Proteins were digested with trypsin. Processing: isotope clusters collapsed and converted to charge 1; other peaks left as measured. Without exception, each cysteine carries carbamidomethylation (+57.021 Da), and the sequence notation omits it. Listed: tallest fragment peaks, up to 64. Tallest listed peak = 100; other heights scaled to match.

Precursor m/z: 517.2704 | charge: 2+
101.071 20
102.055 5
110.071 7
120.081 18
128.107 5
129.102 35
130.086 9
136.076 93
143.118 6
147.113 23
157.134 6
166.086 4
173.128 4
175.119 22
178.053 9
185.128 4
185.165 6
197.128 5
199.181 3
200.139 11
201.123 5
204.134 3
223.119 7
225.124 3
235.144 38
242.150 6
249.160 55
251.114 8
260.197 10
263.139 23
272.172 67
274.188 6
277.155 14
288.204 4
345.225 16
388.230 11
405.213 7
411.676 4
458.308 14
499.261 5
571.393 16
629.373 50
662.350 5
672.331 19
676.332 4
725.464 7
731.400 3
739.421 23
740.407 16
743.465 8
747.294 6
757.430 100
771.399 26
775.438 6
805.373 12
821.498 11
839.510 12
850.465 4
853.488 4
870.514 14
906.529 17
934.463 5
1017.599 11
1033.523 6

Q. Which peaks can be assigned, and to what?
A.
* 175.119 = y1 +R
* 272.172 = y2 +P
* 672.331 = y6
* 771.399 = y7 +V
* 934.463 = y8 +Y
* 263.139 = b2 +VY
* 235.144 = a2
* 136.076 = imm. Y

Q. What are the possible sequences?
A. {"VYVGN[Deamidated]LDPR": 0.95}

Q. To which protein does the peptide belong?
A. Serine/arginine-rich splicing factor RSZ22A-like (LOC104217353, A0A1U7VU04, Nicotiana sylvestris), residues 53 to 61; it is shared, with other genes numbering 5.